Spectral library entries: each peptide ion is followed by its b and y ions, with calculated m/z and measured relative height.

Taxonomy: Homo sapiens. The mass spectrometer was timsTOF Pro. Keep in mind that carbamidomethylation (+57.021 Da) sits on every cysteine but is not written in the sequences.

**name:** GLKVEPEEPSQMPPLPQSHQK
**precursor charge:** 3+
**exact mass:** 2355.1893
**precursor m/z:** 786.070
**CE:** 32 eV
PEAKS
362.690 0.46 <y(6)^2>
398.276 0.36 <b(4)>
516.285 1.00 <y(9)^2>
527.319 0.38 <b(5)>
533.774 0.57 <b(10)^2>
581.805 0.63 <y(10)^2>
645.835 0.55 <y(11)^2>
663.324 0.33 <b(12)^2>
711.850 0.37 <b(13)^2>
724.374 0.32 <y(6)>
737.877 0.46 <y(13)^2>
882.457 0.38 <b(8)>
915.446 0.42 <y(16)^2>
934.510 0.05 <y(8)>
979.967 0.49 <y(17)^2>
1029.502 0.25 <y(18)^2>
1031.563 0.28 <y(9)>
1162.604 0.31 <y(10)>
1325.641 0.32 <b(12)>
END

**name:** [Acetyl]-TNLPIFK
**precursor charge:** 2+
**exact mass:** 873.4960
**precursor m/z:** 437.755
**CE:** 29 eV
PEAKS
294.181 1.00 <y(2)>
371.193 0.09 <b(3)>
407.265 0.55 <y(3)>
504.318 0.52 <y(4)>
617.402 0.21 <y(5)>
END

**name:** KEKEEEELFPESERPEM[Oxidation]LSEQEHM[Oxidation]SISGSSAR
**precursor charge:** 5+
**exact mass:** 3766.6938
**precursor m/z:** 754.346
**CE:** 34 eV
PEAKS
420.220 0.48 <y(4)>
451.709 1.00 <b(7)^2>
508.251 0.61 <b(8)^2>
524.746 0.79 <y(10)^2>
564.274 0.41 <y(6)>
581.785 0.44 <b(9)^2>
589.267 0.71 <y(11)^2>
630.311 0.83 <b(10)^2>
644.325 0.18 <b(5)>
677.358 0.57 <y(7)>
764.390 0.55 <y(8)>
773.368 0.52 <b(6)>
902.410 0.07 <b(7)>
911.425 0.54 <y(9)>
1004.441 0.61 <y(18)^2>
1015.494 0.46 <b(8)>
1162.563 0.45 <b(9)>
END

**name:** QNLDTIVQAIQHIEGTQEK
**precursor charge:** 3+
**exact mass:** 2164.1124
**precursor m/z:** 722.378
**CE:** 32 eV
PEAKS
253.134 0.19 <y(4)^2>
356.193 0.23 <b(3)>
471.220 0.31 <b(4)>
535.267 0.93 <y(9)^2>
562.283 0.64 <y(5)>
591.809 0.59 <y(10)^2>
627.328 0.90 <y(11)^2>
681.362 0.71 <b(12)^2>
685.352 0.25 <b(6)>
691.326 0.57 <y(6)>
691.357 0.90 <y(12)^2>
740.891 0.93 <y(13)^2>
797.433 0.52 <y(14)^2>
804.410 1.00 <y(7)>
847.957 0.56 <y(15)^2>
905.471 0.72 <y(16)^2>
941.469 0.43 <y(8)>
962.013 0.63 <y(17)^2>
1019.034 0.08 <y(18)^2>
1069.527 0.73 <y(9)>
1253.648 0.32 <y(11)>
END

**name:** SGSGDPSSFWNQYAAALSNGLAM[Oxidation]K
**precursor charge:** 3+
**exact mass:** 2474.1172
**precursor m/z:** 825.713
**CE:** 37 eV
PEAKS
232.093 0.36 <b(3)>
294.148 0.35 <y(2)>
365.185 1.00 <y(3)>
404.141 0.55 <b(5)>
425.229 0.55 <y(8)^2>
478.269 0.64 <y(4)>
535.291 0.60 <y(5)>
588.226 0.67 <b(7)>
649.334 0.52 <y(6)>
675.258 0.31 <b(8)>
736.366 0.58 <y(7)>
822.326 0.30 <b(9)>
827.406 0.35 <y(15)^2>
849.450 0.33 <y(8)>
920.487 0.37 <y(9)>
944.457 0.40 <y(17)^2>
991.524 0.67 <y(10)>
1008.406 0.38 <b(10)>
1062.561 0.32 <y(11)>
1122.449 0.27 <b(11)>
1225.625 0.31 <y(12)>
1250.507 0.36 <b(12)>
1413.571 0.30 <b(13)>
1484.608 0.37 <b(14)>
1555.645 0.22 <b(15)>
1626.682 0.12 <b(16)>
END

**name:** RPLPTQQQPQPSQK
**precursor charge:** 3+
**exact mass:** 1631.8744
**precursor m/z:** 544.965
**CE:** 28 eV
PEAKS
254.161 0.43 <b(2)>
342.687 0.57 <y(6)^2>
367.245 0.55 <b(3)>
411.235 0.53 <b(7)^2>
459.256 1.00 <y(4)>
464.298 0.25 <b(4)>
475.264 0.52 <b(8)^2>
523.791 0.37 <b(9)^2>
565.346 0.65 <b(5)>
633.826 0.25 <y(11)^2>
684.367 0.79 <y(6)>
693.404 0.16 <b(6)>
821.463 0.34 <b(7)>
949.521 0.21 <b(8)>
END